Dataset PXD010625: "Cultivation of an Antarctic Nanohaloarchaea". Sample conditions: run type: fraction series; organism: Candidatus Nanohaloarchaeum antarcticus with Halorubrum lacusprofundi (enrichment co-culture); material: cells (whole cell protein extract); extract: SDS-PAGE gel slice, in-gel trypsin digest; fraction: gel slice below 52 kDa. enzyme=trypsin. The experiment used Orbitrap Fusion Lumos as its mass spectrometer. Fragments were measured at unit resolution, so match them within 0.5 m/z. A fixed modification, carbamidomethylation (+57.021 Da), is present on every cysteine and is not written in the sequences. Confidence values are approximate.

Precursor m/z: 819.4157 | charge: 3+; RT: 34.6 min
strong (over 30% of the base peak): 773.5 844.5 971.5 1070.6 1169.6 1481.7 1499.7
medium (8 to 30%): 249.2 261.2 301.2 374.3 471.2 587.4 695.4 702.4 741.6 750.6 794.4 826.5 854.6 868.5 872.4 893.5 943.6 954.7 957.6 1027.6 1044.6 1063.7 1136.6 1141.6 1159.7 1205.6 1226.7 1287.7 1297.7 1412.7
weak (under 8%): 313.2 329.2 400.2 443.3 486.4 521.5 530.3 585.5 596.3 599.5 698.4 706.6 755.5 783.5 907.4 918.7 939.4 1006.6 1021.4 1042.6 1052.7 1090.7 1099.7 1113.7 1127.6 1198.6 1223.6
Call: YLDEVDHVVVGADSIAADGGVINK (prob. 99%)
Mods: none
Formula: C107H170N28O38
Share of listed intensity explained: 74%
Bond coverage: 16 of 23
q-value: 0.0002
Measured neutral mass: 2455.225 Da
Stretches of unproven order: Y1-L2, D3-H7, G20-V21, N23-K24
Identified fragments:
- 249.2: a_2+
- 261.2: y_2+
- 374.3: y_3+
- 486.4: b_8++
- 530.3: y_5+
- 585.5: b_10++
- 587.4: y_6+
- 702.4: y_7+
- 741.6: b_14-H2O++
- 750.6: b_14++
- 755.5: y_8-H2O+
- 773.5: y_8+
- 826.5: y_9-H2O+
- 844.5: y_9+
- 872.4: b_7+
- 943.6: a_8+
- 957.6: y_10+
- 971.5: b_8+
- 1027.6: y_11-NH3+
- 1044.6: y_11+
- 1052.7: b_9-H2O+
- 1070.6: b_9+
- 1090.7: y_22++
- 1141.6: a_10+ or y_12-H2O+
- 1159.7: y_12+
- 1169.6: b_10+
- 1198.6: a_11+
- 1226.7: b_11+
- 1287.7: y_14+
- 1297.7: b_12+
- 1412.7: b_13+
- 1481.7: b_14-H2O+
- 1499.7: b_14+